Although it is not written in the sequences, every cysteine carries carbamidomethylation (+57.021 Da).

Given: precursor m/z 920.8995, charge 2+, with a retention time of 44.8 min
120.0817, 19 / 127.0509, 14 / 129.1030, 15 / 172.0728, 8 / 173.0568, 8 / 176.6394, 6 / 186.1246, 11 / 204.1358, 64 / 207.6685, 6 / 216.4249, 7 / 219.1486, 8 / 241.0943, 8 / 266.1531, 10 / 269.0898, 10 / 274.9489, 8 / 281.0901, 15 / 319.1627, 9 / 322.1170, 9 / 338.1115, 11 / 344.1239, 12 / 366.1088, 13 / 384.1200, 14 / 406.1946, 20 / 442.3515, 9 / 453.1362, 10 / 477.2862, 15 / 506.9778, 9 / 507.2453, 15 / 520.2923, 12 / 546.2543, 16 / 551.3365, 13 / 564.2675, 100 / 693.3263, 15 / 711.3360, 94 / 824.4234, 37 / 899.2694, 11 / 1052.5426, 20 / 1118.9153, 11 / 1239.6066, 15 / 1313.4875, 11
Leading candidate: N[+0.9840]GNGGDSGEDLLFGTSDGK
Probability: 0.50
Could also be: NGN[+0.9840]GGDSGEDLLFGTSDGK - 0.50
The site of the modification is ambiguous.
Source protein: BBSome complex member BBS7 (BBS7, Q8IWZ6)
Protein positions: 197-215
Assignments under the best match: 204.1358: y2, 319.1627: y3, 406.1946: y4, 507.2453: y5, 564.2675: y6, 711.3360: y7, 824.4234: y8, 1052.5426: y10, 173.0568: b2, 344.1239: b4, 129.1030: y1-H2O, 186.1246: y2-H2O, 546.2543: y6-H2O, 693.3263: y7-H2O, 269.0898: b3-H2O, 384.1200: b5-NH3, 172.0728: int. GN, 120.0817: imm. F

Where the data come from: The sample is from Homo sapiens. For these spectra the fragmentation method was HCD.